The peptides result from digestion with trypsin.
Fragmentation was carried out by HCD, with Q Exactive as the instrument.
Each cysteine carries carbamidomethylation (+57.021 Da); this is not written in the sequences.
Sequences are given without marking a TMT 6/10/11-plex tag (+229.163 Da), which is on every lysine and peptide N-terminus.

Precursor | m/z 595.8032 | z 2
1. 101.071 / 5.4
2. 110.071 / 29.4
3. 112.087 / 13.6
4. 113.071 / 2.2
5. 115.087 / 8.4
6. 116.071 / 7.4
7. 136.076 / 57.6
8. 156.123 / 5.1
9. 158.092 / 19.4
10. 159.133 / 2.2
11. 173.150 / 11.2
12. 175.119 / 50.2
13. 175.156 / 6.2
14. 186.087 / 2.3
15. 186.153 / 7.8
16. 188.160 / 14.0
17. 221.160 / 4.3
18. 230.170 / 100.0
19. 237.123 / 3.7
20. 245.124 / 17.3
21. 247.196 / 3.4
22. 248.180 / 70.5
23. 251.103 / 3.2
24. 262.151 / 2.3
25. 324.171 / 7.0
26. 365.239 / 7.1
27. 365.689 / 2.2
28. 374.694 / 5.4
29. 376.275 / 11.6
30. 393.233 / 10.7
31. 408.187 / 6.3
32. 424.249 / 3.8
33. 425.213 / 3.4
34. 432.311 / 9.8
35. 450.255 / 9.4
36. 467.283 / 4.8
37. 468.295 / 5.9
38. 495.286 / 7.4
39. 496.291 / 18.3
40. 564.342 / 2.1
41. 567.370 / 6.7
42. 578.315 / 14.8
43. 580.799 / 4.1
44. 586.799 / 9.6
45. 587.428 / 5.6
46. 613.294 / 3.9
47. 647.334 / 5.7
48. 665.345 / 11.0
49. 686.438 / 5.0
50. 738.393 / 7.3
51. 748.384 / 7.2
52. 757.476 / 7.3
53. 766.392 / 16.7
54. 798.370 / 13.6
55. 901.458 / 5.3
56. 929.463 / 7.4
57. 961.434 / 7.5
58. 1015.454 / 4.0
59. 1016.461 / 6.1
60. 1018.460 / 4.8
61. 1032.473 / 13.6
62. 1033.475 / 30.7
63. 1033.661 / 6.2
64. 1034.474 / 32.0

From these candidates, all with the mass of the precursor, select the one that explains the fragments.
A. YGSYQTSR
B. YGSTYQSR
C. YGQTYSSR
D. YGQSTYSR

D, i.e. YGQSTYSR.

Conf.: secure
Peak identities: 175.119 y1, 262.151 y2, 425.213 y3, 613.294 y5, 798.370 y7, 393.233 b1, 450.255 b2, 578.315 b3, 665.345 b4, 766.392 b5, 929.463 b6, 158.092 y1-NH3, 245.124 y2-NH3, 408.187 y3-NH3, 647.334 b4-H2O, 748.384 b5-H2O, 365.239 a1, 738.393 a5, 901.458 a6, 586.799 p-H2O 2+, 101.071 immonium Q, 112.087 immonium R-NH3, 136.076 immonium Y, 230.170 tag ion